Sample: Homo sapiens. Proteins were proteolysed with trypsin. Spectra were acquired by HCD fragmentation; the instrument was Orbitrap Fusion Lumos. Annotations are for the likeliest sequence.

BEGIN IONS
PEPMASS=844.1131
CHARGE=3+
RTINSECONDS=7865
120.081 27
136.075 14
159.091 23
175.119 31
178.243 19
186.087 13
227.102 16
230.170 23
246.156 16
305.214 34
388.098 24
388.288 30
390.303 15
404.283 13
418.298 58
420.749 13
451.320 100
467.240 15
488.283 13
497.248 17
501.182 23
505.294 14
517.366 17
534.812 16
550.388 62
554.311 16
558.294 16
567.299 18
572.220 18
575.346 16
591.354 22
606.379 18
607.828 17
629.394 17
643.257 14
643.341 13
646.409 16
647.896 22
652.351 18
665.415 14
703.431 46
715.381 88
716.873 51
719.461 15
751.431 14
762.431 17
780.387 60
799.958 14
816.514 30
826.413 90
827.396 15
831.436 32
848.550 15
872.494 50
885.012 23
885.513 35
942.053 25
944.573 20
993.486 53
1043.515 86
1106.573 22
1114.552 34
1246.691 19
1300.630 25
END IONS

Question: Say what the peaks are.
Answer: 175.119 (y1 +R), 831.436 (y6), 1043.515 (y8 +PD), 1114.552 (y9 +A), 1300.630 (y10 +W), 418.298 (b1 +(tmtpro)-L), 517.366 (b2 +V), 646.409 (b3 +E), 703.431 (b4 +G), 816.514 (b5 +L), 944.573 (b6 +Q), 390.303 (a1), 159.091 (imm. W), 305.214 (whole tag)

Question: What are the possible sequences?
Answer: (tmtpro)-LVEGLQGQTWAPDWVEELR - 99%

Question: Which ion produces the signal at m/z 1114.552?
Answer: Peak at m/z 1114.552, assigned y9: the last 9 residues (APDWVEELR), charge 1+.

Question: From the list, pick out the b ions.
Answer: b1, b2, b3, b4, b5 and b6.